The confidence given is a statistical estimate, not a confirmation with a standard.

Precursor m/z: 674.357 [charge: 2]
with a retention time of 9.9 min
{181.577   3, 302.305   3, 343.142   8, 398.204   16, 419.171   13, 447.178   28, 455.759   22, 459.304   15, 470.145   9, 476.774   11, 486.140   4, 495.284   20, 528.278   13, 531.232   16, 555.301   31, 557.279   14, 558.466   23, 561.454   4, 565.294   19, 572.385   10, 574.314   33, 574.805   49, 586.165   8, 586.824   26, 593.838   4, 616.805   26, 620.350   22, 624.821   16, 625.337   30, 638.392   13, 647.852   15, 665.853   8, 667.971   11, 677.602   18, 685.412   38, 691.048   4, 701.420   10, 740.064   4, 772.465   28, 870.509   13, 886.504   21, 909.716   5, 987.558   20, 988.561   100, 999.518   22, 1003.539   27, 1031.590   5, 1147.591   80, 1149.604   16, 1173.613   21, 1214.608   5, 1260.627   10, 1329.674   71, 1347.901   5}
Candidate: VTC[+57.0215]TNAELVKGR (confidence 0.99)
Calculated mass: 1346.6976 Da | Intensity explained: 24% | Bonds covered: 9 of 11 | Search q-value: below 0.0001 | From protein: Complement C5 (C5, P01031) | Residues: 1604-1615 | Taxon: Homo sapiens | Neutral mass: 1346.699 Da
Annotation: 1147.59 = y10+ | 772.47 = y7+ | 1173.61 = b11+ | 886.50 = y8+ | 987.56 = y9+ | 565.29 = y10-H2O++ | 624.82 = y11++ | 459.30 = y4+ | 701.42 = y6+ | 572.39 = y5+ | 665.85 = parent-NH3++ | 343.14 = b3-H2O+

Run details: The origin of the sample is Homo sapiens. The study asks which factors drive structural valve deterioration of bioprosthetic heart valves fixed with ethylene glycol diglycidyl ether (EGDE) instead of glutaraldehyde. Proteomes of EGDE-treated bioprosthetic valves explanted because of structural valve deterioration were compared with native aortic valves excised for calcific aortic valve disease. The digestion used trypsin. The mass spectrometer was maXis.